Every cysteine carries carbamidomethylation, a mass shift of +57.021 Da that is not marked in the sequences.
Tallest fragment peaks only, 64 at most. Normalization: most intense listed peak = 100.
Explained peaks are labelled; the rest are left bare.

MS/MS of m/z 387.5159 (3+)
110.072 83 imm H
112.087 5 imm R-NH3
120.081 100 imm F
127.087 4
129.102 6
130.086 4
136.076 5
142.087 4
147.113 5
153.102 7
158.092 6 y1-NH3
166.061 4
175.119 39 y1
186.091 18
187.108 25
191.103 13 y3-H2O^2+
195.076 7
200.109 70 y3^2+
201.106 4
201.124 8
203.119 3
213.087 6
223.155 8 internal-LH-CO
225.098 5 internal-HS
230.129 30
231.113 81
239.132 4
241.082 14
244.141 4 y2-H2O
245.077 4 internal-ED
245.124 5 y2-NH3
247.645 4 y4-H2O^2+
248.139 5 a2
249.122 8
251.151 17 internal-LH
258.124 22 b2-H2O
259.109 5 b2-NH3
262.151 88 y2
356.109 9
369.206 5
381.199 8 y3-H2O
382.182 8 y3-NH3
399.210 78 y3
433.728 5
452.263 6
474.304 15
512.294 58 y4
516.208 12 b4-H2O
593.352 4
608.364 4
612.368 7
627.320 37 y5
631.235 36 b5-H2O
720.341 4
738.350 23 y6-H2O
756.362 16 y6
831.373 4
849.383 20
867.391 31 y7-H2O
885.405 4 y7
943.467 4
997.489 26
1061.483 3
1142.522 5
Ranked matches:
#1 QFEEDLHSR: 0.99
Chemical formula: C49H73N15O18
Error: +0.1 ppm
Share of listed intensity explained: 68%
Bond coverage: 7 of 8
Observed mass: 1159.526 Da
Order not fixed by the main ion series: Q1-F2

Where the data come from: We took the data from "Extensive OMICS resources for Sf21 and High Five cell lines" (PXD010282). Species in the dataset: Spodoptera frugiperda and Trichoplusia ni. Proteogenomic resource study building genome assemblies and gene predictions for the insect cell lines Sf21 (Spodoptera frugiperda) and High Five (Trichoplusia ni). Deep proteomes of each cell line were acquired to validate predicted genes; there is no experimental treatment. The sample: strain: Sf21; material: cells; extract: tryptic peptides, high pH reversed-phase prefractionated; method: MaxQuant Andromeda peak list, HCD FTMS. The peptides come from proteins digested with trypsin. Note that fragments of known charge are reported as if singly charged.